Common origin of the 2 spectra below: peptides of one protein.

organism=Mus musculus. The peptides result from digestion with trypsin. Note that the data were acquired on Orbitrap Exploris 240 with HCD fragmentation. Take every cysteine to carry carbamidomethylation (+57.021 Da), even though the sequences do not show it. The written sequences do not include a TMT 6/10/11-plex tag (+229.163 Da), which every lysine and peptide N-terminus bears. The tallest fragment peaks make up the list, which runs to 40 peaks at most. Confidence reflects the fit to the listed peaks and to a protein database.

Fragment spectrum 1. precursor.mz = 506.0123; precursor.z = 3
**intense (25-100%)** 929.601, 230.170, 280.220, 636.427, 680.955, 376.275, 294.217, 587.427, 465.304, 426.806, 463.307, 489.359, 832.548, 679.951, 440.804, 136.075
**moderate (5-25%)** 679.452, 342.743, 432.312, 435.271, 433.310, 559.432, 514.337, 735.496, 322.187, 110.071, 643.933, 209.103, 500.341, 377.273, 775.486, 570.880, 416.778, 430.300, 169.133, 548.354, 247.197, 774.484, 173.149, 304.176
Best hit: KPPVFLK
Confidence: 99%
Next best: none
Ion assignments: 230.170 [intact tag] | 294.217 [b1++] | 342.743 [b2++] | 376.275 [y1] | 416.778 [y5++] | 440.804 [b4++] | 465.304 [y6++] | 489.359 [y2] | 500.341 [precursor-NH3+++] | 514.337 [b5++] | 559.432 [a1] | 570.880 [b6++] | 587.427 [b1] | 636.427 [y3] | 735.496 [y4] | 832.548 [y5] | 929.601 [y6]

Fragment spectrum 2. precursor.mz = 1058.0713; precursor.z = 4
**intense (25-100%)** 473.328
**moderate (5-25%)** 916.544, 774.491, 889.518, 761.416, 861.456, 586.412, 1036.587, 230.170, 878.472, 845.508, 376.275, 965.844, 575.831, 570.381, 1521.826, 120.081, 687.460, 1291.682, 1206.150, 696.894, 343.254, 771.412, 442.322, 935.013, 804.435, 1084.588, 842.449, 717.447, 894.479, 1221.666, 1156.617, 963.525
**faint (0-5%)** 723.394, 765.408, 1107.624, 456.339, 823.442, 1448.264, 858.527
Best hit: LVQFQAPHLEEPHLGLESGVGGGVVDLNAFDSTLPK
Confidence: 99%
Next best: none
Ion assignments: 120.081 [imm. F] | 230.170 [intact tag] | 343.254 [b1] | 376.275 [y1] | 442.322 [b2] | 473.328 [y2] | 570.381 [b3] | 575.831 [b8++] | 586.412 [y3] | 687.460 [y4] | 696.894 [b10++] | 717.447 [b4] | 723.394 [b17+++] | 761.416 [b11++] | 771.412 [b19+++] | 774.491 [y5] | 804.435 [b20+++] | 823.442 [b21+++] | 842.449 [b22+++] | 845.508 [b5] | 861.456 [b23+++] | 878.472 [b13++] | 889.518 [y6] | 894.479 [b24+++] | 916.544 [b6] | 935.013 [b14++] | 963.525 [b15++] | 965.844 [b26+++] | 1036.587 [y7] | 1084.588 [b17++] | 1107.624 [y8] | 1156.617 [b19++] | 1206.150 [b20++] | 1221.666 [y9] | 1291.682 [b23++] | 1448.264 [b26++] | 1521.826 [b11]

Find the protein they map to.
Oxaloacetate tautomerase Fahd2a, mitochondrial (Fahd2a, Q3TC72).

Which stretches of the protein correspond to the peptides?
LVQFQAPHLEEPHLGLESGVGGGVVDLNAFDSTLPK (29-64), KPPVFLK (287-293).

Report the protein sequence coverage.
43 of 313 residues covered (14%).